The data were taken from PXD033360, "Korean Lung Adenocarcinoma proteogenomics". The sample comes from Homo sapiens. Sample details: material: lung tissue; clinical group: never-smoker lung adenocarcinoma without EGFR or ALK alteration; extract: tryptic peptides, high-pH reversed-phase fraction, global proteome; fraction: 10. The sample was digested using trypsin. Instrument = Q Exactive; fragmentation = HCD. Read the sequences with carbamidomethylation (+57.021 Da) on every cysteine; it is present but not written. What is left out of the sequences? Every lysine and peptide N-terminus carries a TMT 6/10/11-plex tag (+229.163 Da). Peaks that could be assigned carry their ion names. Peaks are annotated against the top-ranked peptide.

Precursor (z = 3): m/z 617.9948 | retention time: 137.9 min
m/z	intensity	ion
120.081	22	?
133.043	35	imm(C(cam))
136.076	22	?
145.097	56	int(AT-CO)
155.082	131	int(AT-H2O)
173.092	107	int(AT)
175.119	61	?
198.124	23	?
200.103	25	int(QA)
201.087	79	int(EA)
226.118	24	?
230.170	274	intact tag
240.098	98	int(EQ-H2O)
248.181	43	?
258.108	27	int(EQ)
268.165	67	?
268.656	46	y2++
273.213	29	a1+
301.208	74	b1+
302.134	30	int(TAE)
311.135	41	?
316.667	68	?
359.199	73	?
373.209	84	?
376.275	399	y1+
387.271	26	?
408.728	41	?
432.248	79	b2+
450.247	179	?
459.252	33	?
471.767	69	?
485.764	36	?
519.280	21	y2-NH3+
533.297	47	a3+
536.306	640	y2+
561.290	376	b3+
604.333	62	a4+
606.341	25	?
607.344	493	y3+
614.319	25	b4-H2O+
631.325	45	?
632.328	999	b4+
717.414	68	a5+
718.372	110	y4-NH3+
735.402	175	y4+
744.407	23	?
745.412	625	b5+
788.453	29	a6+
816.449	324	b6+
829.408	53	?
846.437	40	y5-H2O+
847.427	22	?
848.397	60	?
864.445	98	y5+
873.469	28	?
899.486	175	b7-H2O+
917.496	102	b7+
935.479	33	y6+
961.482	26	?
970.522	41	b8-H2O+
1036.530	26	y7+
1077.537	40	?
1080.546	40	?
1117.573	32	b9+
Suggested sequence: AMEALATAEQACK
Posterior probability: 99%
Alternative assignments: -
Molecular formula: C72[13C]8H136N18[15N]2O25S2
Calculated mass: 1850.9636 Da
Precursor error: -0.6 ppm
Intensity explained: 83%
Bonds covered: 12 of 12
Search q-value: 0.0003
Taxon: Homo sapiens
Measured neutral mass: 1850.963 Da
Residues whose order the peaks leave open: none